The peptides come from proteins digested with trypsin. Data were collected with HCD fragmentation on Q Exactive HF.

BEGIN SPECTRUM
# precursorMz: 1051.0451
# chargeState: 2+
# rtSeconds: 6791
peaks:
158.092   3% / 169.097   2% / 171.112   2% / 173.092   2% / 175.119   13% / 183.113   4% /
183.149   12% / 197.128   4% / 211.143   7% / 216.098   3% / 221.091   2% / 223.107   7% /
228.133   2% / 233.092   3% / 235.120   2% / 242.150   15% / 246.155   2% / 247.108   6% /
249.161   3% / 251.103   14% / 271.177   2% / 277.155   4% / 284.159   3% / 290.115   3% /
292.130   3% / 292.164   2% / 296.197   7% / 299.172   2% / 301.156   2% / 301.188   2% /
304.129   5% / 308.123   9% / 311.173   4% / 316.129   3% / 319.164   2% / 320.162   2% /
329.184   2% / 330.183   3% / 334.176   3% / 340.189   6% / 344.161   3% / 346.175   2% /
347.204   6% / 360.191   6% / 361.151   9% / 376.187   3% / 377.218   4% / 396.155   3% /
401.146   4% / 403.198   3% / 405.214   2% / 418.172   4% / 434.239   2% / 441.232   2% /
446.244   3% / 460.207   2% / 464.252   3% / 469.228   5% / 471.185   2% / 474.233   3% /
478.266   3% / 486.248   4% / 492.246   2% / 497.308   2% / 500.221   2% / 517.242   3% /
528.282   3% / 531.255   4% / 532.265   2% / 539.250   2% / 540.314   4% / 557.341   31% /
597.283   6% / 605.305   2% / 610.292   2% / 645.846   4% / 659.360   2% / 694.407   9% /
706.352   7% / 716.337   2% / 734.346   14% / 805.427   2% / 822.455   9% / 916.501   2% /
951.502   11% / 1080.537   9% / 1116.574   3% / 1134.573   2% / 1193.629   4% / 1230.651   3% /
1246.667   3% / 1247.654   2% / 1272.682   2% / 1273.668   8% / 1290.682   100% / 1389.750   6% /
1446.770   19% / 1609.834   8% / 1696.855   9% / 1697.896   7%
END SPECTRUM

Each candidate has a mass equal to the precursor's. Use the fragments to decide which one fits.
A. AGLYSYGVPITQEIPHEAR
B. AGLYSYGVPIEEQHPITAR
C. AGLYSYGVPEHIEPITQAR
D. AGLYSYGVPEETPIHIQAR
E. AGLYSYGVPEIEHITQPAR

B, which is AGLYSYGVPIEEQHPITAR.

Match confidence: 99%
Labelled peaks:
175.12 → y1+
246.16 → y2+
347.20 → y3+
557.34 → y5+
822.46 → y7+
951.50 → y8+
1080.54 → y9+
1193.63 → y10+
1290.68 → y11+
645.85 → y11++
1389.75 → y12+
1446.77 → y13+
1609.83 → y14+
805.43 → y14++
1696.86 → y15+
242.15 → b3+
405.21 → b4+
492.25 → b5+
158.09 → y1-NH3+
540.31 → y5-NH3+
532.27 → y9-NH3++
1272.68 → y11-H2O+
474.23 → b5-H2O+
377.22 → a4+
464.25 → a5+
171.11 → internal GL
173.09 → internal TA
183.15 → internal PI-CO
197.13 → internal VP
211.14 → internal PI
221.09 → internal YG
223.11 → internal YS-CO
233.09 → internal YS-H2O
235.12 → internal HP
249.16 → internal LY-CO
251.10 → internal YS
277.16 → internal LY
290.12 → internal SYG-H2O
308.12 → internal SYG
320.16 → internal YGV
334.18 → internal GLY
340.19 → internal PIE
469.23 → internal PIEE
471.19 → internal YSYG
734.35 → internal PIEEQH